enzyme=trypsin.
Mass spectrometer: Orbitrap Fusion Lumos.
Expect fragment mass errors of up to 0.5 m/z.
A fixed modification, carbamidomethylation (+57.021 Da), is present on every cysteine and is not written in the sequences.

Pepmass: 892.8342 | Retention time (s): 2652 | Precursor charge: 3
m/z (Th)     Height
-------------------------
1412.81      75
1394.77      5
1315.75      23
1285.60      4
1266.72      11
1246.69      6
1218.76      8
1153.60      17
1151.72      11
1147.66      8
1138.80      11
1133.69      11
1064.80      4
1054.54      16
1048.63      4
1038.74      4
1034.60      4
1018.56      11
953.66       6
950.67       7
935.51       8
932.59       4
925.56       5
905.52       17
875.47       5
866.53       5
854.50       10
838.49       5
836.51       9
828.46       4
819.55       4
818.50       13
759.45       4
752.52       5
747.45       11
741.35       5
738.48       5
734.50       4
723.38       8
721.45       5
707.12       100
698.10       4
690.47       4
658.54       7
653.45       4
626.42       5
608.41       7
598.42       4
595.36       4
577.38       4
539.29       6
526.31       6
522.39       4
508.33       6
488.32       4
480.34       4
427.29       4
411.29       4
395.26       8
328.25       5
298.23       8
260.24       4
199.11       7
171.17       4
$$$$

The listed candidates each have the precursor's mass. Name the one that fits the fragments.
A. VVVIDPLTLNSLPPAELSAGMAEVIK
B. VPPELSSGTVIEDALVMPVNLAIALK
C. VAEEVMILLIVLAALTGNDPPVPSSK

A, VVVIDPLTLNSLPPAELSAGMAEVIK. Count the b and y ions that match: 21 for A, 3 for B and 2 for C.

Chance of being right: 99%
Fragment matches: 171.17: a2, 199.11: b2, 260.24: y2, 298.23: b3, 411.29: b4, 488.32: y4, 508.33: b5-H2O, 526.31: b5, 658.54: y13++, 690.47: y6, 707.12: y14++, 747.45: y7, 818.50: y8, 905.52: y9, 932.59: b9-H2O, 950.67: b9, 1018.56: y10, 1064.80: b10, 1133.69: y22++ or b11-H2O, 1147.66: y11, 1151.72: b11, 1218.76: y12, 1246.69: b12-H2O, 1315.75: y13, 1394.77: y14-H2O, 1412.81: y14